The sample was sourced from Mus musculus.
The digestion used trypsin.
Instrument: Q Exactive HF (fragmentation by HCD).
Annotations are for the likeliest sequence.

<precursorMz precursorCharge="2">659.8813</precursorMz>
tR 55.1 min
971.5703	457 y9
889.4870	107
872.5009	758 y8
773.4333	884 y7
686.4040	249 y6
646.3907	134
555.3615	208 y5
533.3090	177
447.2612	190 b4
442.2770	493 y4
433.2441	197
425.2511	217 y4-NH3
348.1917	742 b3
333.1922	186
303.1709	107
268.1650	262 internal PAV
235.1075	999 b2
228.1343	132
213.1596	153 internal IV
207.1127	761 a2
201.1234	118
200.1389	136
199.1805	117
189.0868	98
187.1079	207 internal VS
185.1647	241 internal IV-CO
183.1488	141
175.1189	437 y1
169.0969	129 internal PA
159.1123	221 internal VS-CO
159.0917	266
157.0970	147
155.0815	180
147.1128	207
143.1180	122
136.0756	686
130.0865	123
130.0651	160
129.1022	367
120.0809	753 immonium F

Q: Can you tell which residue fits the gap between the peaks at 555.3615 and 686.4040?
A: A difference of 131.0425 is observed; it matches methionine (M), residue mass 131.0405.

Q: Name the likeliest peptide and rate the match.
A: {"SFIVVSMLPAVR": "99%"}

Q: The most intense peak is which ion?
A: m/z 235.1075 = b2; the first 2 residues (SF), charge 1+.